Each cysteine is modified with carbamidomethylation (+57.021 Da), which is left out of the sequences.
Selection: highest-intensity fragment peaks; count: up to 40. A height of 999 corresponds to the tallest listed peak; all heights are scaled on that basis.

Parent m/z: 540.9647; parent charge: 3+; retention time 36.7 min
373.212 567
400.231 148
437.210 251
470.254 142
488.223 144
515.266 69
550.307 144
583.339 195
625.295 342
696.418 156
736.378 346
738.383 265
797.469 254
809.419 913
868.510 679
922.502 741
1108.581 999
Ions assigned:
373.212 y3
515.266 TNIW internal
625.295 y5
738.383 y6
809.419 y7
922.502 y8
1108.581 y9
Candidates: {"IATNIWIALHDPEK": "90%"}
Theoretical neutral mass: 1619.8671 Da; Mass error: +3.2 ppm; Intensity explained: 61%; Cleavages seen: 6 of 13; Precursor neutral mass: 1619.872 Da; Order taken from the database: I1-I5, H10-D11, P12-K14

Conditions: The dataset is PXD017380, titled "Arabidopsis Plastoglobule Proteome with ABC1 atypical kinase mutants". The sample originates from Arabidopsis thaliana. Cleaved with trypsin. Note that the instrument was Q Exactive.